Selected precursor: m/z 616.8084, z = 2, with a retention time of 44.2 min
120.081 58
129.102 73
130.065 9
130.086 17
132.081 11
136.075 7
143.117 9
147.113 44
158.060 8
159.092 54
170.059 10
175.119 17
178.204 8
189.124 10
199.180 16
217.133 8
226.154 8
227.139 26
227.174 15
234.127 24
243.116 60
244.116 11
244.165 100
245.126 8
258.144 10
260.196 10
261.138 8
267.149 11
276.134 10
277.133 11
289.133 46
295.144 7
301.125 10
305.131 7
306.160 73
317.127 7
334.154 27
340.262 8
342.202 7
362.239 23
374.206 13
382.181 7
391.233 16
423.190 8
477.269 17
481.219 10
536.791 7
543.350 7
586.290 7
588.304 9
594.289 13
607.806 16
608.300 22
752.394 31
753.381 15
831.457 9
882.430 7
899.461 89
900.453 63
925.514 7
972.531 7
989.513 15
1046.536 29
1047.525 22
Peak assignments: 899.461 y7, 306.160 a2, 129.102 y1-H2O, 120.081 F immonium, 159.092 W immonium, 147.113 y1, 752.394 y6, 1046.536 y8, 334.154 b2, 362.239 y3, 608.300 precursor-NH3(2+), 130.086 y1-NH3, 477.269 y4, 607.806 precursor-H2O(2+), 481.219 b3, 588.304 y5-NH3, 882.430 y7-NH3
Candidate peptides:
#1 WFFFQDSKK (confidence 99%)
PTMs: none | Mass error: -0.3 ppm | Share of listed intensity explained: 45% | Bonds covered: 6 of 8 | Observed mass: 1231.602 Da | Order not shown by the fragments: F4-Q5, S7-K8

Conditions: Sample details: run type: standard. Precursor fragmentation: HCD. Origin: chemical peptide synthesis.